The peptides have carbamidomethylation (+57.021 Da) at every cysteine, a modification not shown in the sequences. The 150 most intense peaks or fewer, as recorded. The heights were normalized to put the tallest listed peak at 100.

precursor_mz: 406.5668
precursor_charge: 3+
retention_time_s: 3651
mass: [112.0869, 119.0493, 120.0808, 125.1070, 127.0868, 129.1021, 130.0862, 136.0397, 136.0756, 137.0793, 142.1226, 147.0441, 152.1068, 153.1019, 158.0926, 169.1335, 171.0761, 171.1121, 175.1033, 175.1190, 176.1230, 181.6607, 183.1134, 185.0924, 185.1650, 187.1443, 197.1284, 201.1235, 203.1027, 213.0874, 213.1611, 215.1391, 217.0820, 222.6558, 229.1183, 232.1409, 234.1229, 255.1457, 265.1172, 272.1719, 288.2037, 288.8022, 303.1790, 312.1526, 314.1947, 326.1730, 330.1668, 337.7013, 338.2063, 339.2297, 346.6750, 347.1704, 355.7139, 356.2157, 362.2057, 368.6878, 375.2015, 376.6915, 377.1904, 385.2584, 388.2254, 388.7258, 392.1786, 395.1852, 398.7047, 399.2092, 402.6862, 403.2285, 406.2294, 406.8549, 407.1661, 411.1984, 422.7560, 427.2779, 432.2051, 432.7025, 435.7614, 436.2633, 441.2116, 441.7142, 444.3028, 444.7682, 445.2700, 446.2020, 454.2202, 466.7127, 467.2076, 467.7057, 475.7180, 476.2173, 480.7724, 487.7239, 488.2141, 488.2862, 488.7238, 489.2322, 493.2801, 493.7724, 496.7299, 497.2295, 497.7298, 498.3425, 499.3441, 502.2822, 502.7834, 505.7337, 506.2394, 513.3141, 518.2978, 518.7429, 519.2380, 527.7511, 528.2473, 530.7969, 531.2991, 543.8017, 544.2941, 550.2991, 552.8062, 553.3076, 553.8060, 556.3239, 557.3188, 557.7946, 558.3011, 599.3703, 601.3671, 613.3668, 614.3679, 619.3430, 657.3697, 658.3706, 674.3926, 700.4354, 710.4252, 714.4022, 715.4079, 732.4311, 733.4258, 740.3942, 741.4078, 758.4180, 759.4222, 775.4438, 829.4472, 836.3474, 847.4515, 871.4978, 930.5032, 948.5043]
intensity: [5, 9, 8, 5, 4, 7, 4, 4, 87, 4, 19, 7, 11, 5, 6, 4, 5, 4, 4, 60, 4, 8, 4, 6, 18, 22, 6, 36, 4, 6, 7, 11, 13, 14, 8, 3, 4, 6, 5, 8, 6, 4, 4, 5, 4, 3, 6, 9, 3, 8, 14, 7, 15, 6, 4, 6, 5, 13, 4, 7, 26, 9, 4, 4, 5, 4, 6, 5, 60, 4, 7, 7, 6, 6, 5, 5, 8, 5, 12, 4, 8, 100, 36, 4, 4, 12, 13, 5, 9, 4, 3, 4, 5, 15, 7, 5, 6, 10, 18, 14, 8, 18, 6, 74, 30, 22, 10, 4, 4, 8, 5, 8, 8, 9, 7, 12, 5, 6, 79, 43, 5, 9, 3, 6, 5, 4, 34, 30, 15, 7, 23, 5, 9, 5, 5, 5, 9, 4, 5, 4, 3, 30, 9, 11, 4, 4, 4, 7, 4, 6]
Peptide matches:
1. LTDLTTELRR [confident, 99%]
Modifications: none | Formula: C51H92N16O18 | Calculated monoisotopic mass: 1216.6776 Da | Precursor error: +0.8 ppm | From protein: Chromosome partition protein Smc (smc, P9WGF3) | Location: 191-200
Ions assigned:
mz,ion
112.0869,immonium R-NH3
158.0926,y1-NH3
175.1190,y1
176.1230,y1 13C
185.0924,int(TT-H2O)
187.1443,a2
197.1284,b2-H2O
201.1235,int(DL-CO)
203.1027,int(TT)
215.1391,b2
217.0820,int(TD)
222.6558,y3^2
229.1183,int(DL)
312.1526,b3-H2O
314.1947,y2-NH3
330.1668,b3
337.7013,y5^2
338.2063,y5^2 13C
388.2254,y6^2
388.7258,y6^2 13C
427.2779,y3-NH3
435.7614,y7-H2O^2
436.2633,y7-H2O^2 13C
444.3028,y3
444.7682,y7^2
445.2700,y7^2 13C
493.2801,y8-H2O^2
493.7724,y8-NH3^2
502.2822,y8^2
502.7834,y8^2 13C
543.8017,y9-H2O^2
544.2941,b5
552.8062,y9^2
553.3076,y9^2 13C
553.8060,y9^2 13C2
556.3239,y4-NH3
657.3697,y5-NH3
658.3706,y5-NH3 13C
674.3926,y5
758.4180,y6-NH3
759.4222,y6-NH3 13C
775.4438,y6
871.4978,y7-NH3
Likely interfering peptide: TPDLLPR, charge 2, m/z 406.24; its peaks: y2 272.1719, y3 385.2584, y4 498.3425, y5 613.3668, y6 710.4252

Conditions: The sample comes from Mycobacterium tuberculosis H37Rv. Digestion of the proteins employed trypsin. What were the spectra measured on? Orbitrap Eclipse.